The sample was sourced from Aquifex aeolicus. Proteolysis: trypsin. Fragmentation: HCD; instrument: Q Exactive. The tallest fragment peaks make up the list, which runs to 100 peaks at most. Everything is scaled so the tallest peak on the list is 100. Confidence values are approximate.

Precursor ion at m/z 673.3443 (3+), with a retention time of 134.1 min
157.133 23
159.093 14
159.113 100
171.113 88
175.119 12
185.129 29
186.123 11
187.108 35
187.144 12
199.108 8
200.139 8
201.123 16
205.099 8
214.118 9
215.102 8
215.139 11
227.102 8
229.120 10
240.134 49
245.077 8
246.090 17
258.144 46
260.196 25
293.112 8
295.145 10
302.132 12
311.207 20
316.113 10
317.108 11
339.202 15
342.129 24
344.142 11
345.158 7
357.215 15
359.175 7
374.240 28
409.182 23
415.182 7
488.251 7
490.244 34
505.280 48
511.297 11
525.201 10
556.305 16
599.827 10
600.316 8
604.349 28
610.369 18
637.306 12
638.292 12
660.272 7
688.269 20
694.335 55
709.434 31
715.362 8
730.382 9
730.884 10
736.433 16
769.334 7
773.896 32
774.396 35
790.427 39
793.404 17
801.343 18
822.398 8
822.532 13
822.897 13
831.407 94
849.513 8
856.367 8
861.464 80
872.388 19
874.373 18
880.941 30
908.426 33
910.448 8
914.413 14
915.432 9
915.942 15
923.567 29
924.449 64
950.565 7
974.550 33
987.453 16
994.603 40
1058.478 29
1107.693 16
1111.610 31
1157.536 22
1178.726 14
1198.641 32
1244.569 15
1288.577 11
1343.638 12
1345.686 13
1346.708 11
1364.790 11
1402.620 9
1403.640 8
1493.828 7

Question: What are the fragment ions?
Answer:
m/z 260.196: y2
m/z 374.240: y3
m/z 505.280: y4
m/z 604.349: y5
m/z 790.427: y6
m/z 861.464: y7
m/z 974.550: y8
m/z 1111.610: y9
m/z 556.305: y9++
m/z 1198.641: y10
m/z 599.827: y10++
m/z 730.382: y12++
m/z 773.896: y13++
m/z 831.407: y14++
m/z 880.941: y15++
m/z 924.449: y16++
m/z 171.113: b2
m/z 258.144: b3
m/z 357.215: b4
m/z 822.897: b15++
m/z 488.251: y4-NH3
m/z 822.398: y14-H2O++
m/z 915.942: y16-NH3++
m/z 240.134: b3-H2O
m/z 339.202: b4-H2O
m/z 157.133: internal-IA-CO
m/z 159.113: internal-SV-CO
m/z 185.129: internal-IA
m/z 187.108: internal-SV
m/z 201.123: internal-LS
m/z 215.102: internal-VD
m/z 246.090: internal-MN
m/z 302.132: internal-SVD
m/z 317.108: internal-DSN
m/z 345.158: internal-VMN
m/z 359.175: internal-MNI
m/z 159.093: immonium W
m/z 730.884: y12++ M+1
m/z 774.396: y13++ M+1

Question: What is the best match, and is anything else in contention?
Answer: GLSVDSNFSHIAWVMNIK, very strong